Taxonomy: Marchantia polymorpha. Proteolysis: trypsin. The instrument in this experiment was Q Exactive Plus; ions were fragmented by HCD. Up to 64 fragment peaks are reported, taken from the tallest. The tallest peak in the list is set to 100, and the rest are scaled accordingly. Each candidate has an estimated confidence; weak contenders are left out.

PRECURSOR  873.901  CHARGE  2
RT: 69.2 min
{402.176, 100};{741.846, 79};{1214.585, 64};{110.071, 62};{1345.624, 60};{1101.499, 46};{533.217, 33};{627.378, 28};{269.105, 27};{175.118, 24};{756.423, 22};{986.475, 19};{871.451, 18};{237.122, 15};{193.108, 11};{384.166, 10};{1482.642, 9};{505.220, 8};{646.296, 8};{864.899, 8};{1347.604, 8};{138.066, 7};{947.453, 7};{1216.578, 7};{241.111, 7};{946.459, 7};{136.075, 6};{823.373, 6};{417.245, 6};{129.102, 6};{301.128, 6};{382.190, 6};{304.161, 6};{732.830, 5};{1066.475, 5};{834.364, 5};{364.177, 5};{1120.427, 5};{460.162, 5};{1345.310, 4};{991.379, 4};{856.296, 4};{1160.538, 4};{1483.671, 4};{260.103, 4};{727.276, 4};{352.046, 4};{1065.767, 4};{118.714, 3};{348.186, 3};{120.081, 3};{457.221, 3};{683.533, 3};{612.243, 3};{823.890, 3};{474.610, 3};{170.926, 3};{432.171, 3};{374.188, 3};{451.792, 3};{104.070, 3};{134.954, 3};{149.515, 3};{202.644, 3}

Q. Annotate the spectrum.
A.
175.118  y1
304.161  y2
417.245  y3
627.378  y5
756.423  y6
871.451  y7
986.475  y8
1101.499  y9
1214.585  y10
1345.624  y11
741.846  y12²⁺
823.373  y13²⁺
402.176  b3
533.217  b4
646.296  b5
991.379  b8
1120.427  b9
384.166  b3-H2O
237.122  a2
505.220  a4
864.899  precursor-H2O²⁺
241.111  internal HM-CO
269.105  internal HM
301.128  internal YH
382.190  internal HMI
432.171  internal YHM
110.071  immonium H
136.075  immonium Y

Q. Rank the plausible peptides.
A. TYHMIDDDEPILER 0.99